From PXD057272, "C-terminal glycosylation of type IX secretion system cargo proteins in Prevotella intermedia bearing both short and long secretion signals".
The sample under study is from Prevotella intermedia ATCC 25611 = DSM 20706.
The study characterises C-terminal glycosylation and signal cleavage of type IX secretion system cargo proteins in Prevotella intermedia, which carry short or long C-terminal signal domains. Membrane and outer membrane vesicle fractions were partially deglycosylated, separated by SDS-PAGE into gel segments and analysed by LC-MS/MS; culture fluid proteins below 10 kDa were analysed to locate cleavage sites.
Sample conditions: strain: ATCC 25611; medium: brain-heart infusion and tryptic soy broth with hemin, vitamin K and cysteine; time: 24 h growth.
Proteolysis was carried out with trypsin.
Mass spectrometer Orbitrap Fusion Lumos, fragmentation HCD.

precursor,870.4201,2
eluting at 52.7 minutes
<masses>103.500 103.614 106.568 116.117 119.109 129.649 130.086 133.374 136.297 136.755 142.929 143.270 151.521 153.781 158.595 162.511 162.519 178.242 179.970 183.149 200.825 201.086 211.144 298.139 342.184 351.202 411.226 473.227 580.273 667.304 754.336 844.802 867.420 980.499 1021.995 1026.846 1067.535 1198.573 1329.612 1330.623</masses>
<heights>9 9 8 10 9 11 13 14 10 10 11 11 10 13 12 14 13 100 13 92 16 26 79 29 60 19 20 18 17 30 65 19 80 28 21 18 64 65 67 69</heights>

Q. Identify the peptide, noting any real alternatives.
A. AEPIMMSLLSSNDFGK (prob. 99%)

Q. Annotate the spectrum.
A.
m/z 351.202: y3
m/z 580.273: y5
m/z 667.304: y6
m/z 754.336: y7
m/z 867.420: y8
m/z 980.499: y9
m/z 1067.535: y10
m/z 1198.573: y11
m/z 1329.612: y12
m/z 201.086: b2
m/z 298.139: b3
m/z 411.226: b4
m/z 130.086: y1-NH3
m/z 183.149: PI-CO internal
m/z 211.144: PI internal
m/z 342.184: PIM internal
m/z 473.227: PIMM internal
m/z 1330.623: y12+i

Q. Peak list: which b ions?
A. b2, b3 and b4.

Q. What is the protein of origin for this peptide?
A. Dipeptidyl-peptidase (CTM59_08010, A0A2M8TJI1), residues 604 to 619; it is shared, with other genes numbering 11.

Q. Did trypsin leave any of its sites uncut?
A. No.